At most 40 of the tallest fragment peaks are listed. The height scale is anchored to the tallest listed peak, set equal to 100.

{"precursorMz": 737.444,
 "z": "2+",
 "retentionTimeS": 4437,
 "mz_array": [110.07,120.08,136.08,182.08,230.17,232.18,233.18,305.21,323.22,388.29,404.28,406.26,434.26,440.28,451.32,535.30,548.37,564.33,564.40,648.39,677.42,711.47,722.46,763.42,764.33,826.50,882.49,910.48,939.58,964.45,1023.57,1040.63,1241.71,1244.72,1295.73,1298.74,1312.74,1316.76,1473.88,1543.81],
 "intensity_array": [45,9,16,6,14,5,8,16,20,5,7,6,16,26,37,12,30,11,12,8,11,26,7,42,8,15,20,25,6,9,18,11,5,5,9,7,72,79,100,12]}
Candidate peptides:
  [TMTpro]-ETIDFLK[TMTpro]	99%
Modified residues: a TMTpro tag on the N-terminus and a TMTpro tag on K7
Theoretical neutral mass: 1472.8736 Da
Matched intensity: 48%
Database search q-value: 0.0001
Measured neutral mass: 1472.873 Da
Identified fragments: 120.08 immonium F, 305.21 whole tag, 406.26 a1, 434.26 b1, 451.32 y1, 535.30 b2, 564.40 y2, 648.39 b3, 711.47 y3, 763.42 b4, 826.50 y4, 882.49 a5, 910.48 b5, 939.58 y5, 1023.57 b6, 1040.63 y6, 1473.88 parent

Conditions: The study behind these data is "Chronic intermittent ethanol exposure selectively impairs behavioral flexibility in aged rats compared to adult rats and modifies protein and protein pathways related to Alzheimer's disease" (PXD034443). The sample derives from Rattus norvegicus. Conditions of this sample: material: hippocampus; time: aged (70 weeks old at start); tmt mix: ethanol gavage and water gavage rats; fraction: 3. The proteins underwent trypsin digestion. Mass spectrometer: Q Exactive HF.